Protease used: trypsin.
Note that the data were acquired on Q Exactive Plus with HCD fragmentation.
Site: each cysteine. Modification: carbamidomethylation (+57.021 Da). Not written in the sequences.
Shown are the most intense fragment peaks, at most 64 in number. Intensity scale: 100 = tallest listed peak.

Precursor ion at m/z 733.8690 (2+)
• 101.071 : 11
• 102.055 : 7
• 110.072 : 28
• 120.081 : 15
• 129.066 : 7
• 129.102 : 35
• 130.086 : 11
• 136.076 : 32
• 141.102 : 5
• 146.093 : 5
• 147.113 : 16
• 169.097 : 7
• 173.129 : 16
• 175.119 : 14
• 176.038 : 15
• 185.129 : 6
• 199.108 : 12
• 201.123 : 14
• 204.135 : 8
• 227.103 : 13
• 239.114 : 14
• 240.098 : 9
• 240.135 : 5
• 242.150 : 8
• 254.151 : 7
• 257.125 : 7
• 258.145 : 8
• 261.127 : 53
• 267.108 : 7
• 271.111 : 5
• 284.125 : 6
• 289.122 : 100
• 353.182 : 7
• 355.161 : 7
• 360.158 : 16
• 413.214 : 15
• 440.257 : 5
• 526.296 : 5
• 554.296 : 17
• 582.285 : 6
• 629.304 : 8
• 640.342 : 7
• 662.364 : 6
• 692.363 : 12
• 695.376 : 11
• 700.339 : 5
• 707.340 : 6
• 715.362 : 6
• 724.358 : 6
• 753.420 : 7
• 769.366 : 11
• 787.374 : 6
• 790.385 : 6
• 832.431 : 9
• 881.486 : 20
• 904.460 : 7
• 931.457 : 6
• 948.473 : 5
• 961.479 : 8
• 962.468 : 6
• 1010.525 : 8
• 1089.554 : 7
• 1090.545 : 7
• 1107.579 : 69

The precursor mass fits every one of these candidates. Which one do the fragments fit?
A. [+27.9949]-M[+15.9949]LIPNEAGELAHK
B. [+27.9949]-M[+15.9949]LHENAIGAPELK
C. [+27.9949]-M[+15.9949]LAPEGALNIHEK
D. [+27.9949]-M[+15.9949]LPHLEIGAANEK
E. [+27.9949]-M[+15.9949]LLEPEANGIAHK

Best fit: C
Totals of matched b and y ions: 3 for A, 3 for B, 12 for C, 3 for D and 3 for E.

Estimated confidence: 0.90
Assignments: 101.071 = internal GA-CO, 102.055 = immonium E, 110.072 = immonium H, 129.066 = internal GA, 129.102 = y1-H2O, 130.086 = y1-NH3, 141.102 = internal AP-CO, 147.113 = y1, 169.097 = internal AP, 176.038 = b1, 185.129 = internal LA, 199.108 = internal PE-CO, 227.103 = internal PE, 239.114 = internal HE-CO, 242.150 = internal GAL, 258.145 = y2-H2O, 261.127 = a2, 267.108 = internal HE, 271.111 = b2-H2O, 284.125 = internal PEG, 289.122 = b2, 355.161 = internal APEG, 360.158 = b3, 413.214 = y3, 526.296 = y4, 554.296 = y10(2+), 582.285 = internal PEGALN, 640.342 = y5, 753.420 = y6, 881.486 = y8, 1010.525 = y9, 1090.545 = y10-NH3, 1107.579 = y10